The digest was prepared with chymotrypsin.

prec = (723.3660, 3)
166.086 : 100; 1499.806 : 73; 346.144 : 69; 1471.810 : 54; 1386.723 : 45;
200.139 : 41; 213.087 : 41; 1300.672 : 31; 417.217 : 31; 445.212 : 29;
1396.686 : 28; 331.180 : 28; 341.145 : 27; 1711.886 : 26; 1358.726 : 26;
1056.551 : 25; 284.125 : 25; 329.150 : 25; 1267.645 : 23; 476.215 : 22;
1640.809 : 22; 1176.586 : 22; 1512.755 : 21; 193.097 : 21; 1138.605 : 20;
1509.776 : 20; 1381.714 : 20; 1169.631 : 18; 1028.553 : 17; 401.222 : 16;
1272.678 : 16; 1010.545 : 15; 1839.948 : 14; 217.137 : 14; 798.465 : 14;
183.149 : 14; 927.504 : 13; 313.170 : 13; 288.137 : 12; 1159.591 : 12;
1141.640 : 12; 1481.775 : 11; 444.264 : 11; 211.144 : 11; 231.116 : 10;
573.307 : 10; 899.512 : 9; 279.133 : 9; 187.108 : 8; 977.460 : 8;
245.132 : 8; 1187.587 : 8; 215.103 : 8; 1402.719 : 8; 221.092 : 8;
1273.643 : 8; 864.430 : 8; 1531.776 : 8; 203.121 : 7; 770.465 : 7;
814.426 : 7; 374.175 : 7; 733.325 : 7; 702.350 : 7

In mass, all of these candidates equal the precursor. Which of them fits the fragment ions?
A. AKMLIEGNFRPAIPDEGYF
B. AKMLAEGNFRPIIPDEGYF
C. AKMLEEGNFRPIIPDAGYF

Option C: AKMLEEGNFRPIIPDAGYF.

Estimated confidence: 0.99
Ions assigned:
166.086	y1
329.150	y2
200.139	b2
331.180	b3
444.264	b4
573.307	b5
702.350	b6
1176.586	b10
1273.643	b11
1386.723	b12
1499.806	b13
1711.886	b15
1839.948	b17
313.170	b3-H2O
1358.726	a12
1471.810	a13
284.125	PDA internal
341.145	PDAG internal
374.175	MLE internal